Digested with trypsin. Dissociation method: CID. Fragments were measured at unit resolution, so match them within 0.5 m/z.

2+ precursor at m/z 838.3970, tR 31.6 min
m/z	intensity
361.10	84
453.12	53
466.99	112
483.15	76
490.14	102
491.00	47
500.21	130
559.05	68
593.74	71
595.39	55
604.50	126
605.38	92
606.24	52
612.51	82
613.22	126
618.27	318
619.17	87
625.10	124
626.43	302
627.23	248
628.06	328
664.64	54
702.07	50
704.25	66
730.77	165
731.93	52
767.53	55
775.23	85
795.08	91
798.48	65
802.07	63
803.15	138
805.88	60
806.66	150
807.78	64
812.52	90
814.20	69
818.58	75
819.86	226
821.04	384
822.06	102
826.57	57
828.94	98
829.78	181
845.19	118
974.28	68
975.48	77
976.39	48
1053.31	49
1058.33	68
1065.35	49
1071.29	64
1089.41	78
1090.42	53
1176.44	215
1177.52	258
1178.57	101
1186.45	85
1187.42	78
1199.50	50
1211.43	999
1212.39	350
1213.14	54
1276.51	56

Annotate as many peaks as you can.
y3 +SVR 361.10 | y4 +E 490.14 | y5 +Q 618.27 | y9 1089.41 | y10 +S 1176.44 | y13^2 +ANV 730.77 | b5 500.21 | b7 +SD 702.07 | b10 +ENI 1058.33 | b11 +Q 1186.45 | b5-17 483.15 | b8-17 814.20 | y5 13C 619.17 | y9 13C 1090.42 | b11 13C 1187.42

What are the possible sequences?
NTANVSDENIQESVR
Probability correct: 99%